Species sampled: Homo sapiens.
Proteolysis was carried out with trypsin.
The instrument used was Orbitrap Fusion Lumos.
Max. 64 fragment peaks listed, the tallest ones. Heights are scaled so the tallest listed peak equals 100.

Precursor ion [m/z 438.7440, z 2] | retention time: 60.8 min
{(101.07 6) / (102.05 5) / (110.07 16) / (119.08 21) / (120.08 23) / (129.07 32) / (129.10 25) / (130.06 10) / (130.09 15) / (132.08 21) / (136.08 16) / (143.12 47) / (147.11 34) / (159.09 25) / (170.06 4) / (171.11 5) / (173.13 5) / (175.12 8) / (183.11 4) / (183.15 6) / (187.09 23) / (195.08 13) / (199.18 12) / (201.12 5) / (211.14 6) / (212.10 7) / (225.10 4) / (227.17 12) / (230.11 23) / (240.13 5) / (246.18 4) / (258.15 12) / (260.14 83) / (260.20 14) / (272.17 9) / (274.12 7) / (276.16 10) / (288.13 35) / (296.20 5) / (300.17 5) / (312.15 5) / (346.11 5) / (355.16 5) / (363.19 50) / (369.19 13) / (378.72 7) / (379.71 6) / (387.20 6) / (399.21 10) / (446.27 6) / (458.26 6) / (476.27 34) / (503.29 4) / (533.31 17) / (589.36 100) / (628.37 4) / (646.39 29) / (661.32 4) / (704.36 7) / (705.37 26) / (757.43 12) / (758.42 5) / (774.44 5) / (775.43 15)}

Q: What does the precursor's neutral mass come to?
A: Taking the proton mass 1.00728 off the m/z and then multiplying by 2 gives 875.473 Da.

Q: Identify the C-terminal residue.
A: It is lysine (K).

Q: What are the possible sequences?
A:
* TWLLSEK - high

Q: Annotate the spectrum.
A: 147.11 -> y1, 276.16 -> y2, 363.19 -> y3, 476.27 -> y4, 589.36 -> y5, 775.43 -> y6, 288.13 -> b2, 129.10 -> y1-H2O, 130.09 -> y1-NH3, 258.15 -> y2-H2O, 458.26 -> y4-H2O, 757.43 -> y6-H2O, 379.71 -> y6-NH3^2, 260.14 -> a2, 173.13 -> int(LS-CO), 183.11 -> int(LS-H2O), 199.18 -> int(LL-CO), 201.12 -> int(LS), 227.17 -> int(LL), 272.17 -> int(WL-CO), 300.17 -> int(WL), 102.05 -> imm E, 159.09 -> imm W

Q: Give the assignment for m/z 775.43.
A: The signal at m/z 775.43 corresponds to y6, namely the last 6 residues (WLLSEK), charge 1+.

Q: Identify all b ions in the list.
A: b2.

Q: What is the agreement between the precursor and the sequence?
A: Since the calculated m/z is 438.7449, the error works out to -2.1 ppm.

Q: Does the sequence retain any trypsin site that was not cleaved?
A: Count: 0.